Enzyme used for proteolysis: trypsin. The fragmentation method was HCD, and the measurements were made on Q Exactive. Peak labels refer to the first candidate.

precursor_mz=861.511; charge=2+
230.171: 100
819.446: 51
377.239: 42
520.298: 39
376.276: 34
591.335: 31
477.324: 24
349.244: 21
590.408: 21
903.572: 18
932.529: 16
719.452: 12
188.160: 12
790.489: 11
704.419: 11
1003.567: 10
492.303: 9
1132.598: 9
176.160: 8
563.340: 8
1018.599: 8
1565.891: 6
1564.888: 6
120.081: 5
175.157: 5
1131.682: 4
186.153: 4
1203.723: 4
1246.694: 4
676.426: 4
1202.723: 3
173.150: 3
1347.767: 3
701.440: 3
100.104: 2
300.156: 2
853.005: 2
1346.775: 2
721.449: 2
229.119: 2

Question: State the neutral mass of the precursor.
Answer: The calculation (m/z − 1.00728) × 2 returns 1721.007 Da.

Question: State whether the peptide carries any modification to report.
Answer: Yes, report a TMT 6/10/11-plex tag on the N-terminus, methylation on E2 and a TMT 6/10/11-plex tag on K11.

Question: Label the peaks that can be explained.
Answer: y1 376.28; y2 477.32; y3 590.41; y4 719.45; y5 790.49; y6 903.57; y7 1018.60; y8 1131.68; y9 1202.72; b1 377.24; b2 520.30; b3 591.34; b4 704.42; b5 819.45; b6 932.53; b7 1003.57; y4-H2O 701.44; a1 349.24; a2 492.30; a3 563.34; a4 676.43; int LD 229.12; int ALD 300.16; imm(F) 120.08; intact tag 230.17; y9 M+1 1203.72

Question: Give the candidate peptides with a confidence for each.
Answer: [+229.1629]-FE[+14.0157]ALDLAELTK[+229.1629] [highly likely]

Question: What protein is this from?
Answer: FUN14 domain-containing protein 2 (Fundc2, Q9D6K8), residues 13 to 23.